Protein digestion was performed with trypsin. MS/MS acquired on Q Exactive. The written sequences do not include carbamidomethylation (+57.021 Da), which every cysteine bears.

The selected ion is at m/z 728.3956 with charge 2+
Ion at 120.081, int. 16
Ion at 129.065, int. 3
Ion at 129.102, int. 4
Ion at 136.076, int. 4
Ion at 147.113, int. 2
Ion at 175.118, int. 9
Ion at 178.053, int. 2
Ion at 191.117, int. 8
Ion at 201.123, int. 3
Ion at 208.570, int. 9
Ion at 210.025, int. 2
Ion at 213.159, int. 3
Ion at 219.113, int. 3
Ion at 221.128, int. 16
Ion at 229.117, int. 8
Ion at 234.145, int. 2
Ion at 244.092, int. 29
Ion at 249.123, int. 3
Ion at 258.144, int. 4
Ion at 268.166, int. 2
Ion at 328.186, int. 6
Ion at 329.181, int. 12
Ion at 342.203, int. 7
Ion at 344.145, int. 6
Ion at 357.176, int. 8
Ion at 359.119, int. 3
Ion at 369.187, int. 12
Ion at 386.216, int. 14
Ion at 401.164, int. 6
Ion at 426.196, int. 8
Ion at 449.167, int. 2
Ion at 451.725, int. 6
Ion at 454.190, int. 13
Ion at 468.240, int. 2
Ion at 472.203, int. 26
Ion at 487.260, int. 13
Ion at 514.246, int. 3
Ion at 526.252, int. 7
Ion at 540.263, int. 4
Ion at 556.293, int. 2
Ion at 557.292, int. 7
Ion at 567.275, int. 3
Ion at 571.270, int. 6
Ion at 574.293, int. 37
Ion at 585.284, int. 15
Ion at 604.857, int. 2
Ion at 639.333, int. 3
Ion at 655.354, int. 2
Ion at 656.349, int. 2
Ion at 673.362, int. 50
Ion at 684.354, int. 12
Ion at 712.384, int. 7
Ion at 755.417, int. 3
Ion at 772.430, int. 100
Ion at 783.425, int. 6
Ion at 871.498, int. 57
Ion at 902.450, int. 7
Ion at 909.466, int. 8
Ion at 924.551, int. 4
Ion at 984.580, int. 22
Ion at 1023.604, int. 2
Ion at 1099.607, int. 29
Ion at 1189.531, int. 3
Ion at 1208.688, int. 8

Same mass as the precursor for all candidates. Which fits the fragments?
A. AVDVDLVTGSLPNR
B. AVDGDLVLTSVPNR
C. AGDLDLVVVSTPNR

C, namely AGDLDLVVVSTPNR. Ion matches (b and y): 3 for A, 5 for B and 16 for C.

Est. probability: 99%
Peak labels: {"175.118": "y1", "386.216": "y3", "487.260": "y4", "574.293": "y5", "673.362": "y6", "772.430": "y7", "871.498": "y8", "984.580": "y9", "1099.607": "y10", "129.065": "b2", "244.092": "b3", "357.176": "b4", "472.203": "b5", "585.284": "b6", "684.354": "b7", "783.425": "b8", "369.187": "y3-NH3", "655.354": "y6-H2O", "454.190": "b5-H2O", "567.275": "b6-H2O", "329.181": "a4", "557.292": "a6", "201.123": "internal DL-CO", "213.159": "internal LV", "229.117": "internal DL", "328.186": "internal DLV", "342.203": "internal LDL", "344.145": "internal DLD", "401.164": "internal GDLD"}